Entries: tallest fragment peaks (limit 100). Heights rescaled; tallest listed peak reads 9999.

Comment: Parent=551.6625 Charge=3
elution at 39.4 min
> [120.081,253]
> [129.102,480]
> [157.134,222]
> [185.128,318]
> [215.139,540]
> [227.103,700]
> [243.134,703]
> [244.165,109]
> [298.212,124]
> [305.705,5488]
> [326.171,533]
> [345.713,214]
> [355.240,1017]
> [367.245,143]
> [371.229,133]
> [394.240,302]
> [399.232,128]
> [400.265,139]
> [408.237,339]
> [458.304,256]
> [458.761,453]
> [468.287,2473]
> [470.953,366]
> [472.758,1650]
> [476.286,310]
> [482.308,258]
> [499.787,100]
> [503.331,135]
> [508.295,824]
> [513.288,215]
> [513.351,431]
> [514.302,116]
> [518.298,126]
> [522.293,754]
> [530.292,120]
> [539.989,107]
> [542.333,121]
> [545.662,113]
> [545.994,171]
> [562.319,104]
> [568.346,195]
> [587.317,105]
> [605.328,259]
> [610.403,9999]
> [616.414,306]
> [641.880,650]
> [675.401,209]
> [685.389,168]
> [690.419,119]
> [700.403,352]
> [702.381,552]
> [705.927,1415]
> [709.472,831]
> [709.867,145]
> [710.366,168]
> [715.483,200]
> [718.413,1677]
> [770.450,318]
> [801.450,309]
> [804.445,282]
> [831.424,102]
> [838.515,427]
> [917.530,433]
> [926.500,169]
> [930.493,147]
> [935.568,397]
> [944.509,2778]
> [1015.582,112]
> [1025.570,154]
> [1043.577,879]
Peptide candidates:
  LEKFSLPEVPLRPK (confidence 99%)
Mods: none
Monoisotopic mass: 1651.9661 Da
Explained intensity: 85%
Neutral mass: 1651.966 Da
Order not shown by the fragments: P13-K14
Explained peaks:
244.17  y2 +PK
400.27  y3 +R
513.35  y4 +L
610.40  y5 +P
305.71  y5 2+
709.47  y6 +V
355.24  y6 2+
838.52  y7 +E
935.57  y8 +P
468.29  y8 2+
568.35  y10 2+ +SL
641.88  y11 2+ +F
705.93  y12 2+ +K
470.95  y12 3+
770.45  y13 2+ +E
243.13  b2 +LE
371.23  b3 +K
518.30  b4 +F
605.33  b5 +S
718.41  b6 +L
408.24  b7 2+ +P
944.51  b8 +E
472.76  b8 2+
1043.58  b9 +V
522.29  b9 2+
129.10  y1-H2O
587.32  b5-H2O
700.40  b6-H2O
399.23  b7-H2O 2+
926.50  b8-H2O
1025.57  b9-H2O
513.29  b9-H2O 2+
215.14  a2
690.42  a6
1015.58  a9
545.66  precursor-H2O 3+
227.10  int PE
326.17  int PEV
367.25  int PLR
476.29  int KFSL
120.08  immonium F
545.99  precursor-H2O 3+ isotope

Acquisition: Experimental condition: run type: standard. Peptide fragmentation: HCD. Origin: chemical peptide synthesis.